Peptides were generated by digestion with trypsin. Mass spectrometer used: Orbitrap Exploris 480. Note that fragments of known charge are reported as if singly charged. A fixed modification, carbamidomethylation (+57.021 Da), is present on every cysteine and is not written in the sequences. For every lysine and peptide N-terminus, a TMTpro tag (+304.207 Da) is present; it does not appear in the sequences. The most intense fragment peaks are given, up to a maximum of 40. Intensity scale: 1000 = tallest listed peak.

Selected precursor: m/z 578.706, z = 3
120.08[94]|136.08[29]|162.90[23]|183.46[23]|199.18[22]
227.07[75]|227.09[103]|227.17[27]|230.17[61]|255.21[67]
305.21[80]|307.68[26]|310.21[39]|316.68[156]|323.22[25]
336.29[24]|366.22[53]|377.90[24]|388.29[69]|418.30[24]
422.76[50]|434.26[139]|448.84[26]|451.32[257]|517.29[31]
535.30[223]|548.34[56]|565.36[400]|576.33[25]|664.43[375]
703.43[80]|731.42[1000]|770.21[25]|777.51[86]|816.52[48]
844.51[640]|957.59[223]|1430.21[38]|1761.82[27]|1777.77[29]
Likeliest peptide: ETPVILIVNK - 99%
Molecular formula: C68[13C]14H142N14[15N]4O21
Bond coverage: 8 of 9
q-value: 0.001
Observed mass: 1733.096 Da
Order not fixed by the main ion series: P3-V4
Assignments:
120.08[94] ?|136.08[29] ?|162.90[23] ?|183.46[23] ?|199.18[22] IL-28 internal
227.07[75] ?|227.09[103] ?|227.17[27] IL internal|230.17[61] ?|255.21[67] ?
305.21[80] tag ion|307.68[26] ?|310.21[39] PVI internal|316.68[156] ?|323.22[25] ?
336.29[24] ?|366.22[53] ?|377.90[24] ?|388.29[69] ?|418.30[24] ?
422.76[50] ?|434.26[139] b1|448.84[26] ?|451.32[257] y1|517.29[31] b2-18
535.30[223] b2|548.34[56] y2-17|565.36[400] y2|576.33[25] ?|664.43[375] y3
703.43[80] a4|731.42[1000] b4|770.21[25] ?|777.51[86] y4|816.52[48] a5
844.51[640] b5|957.59[223] b6|1430.21[38] ?|1761.82[27] ?|1777.77[29] ?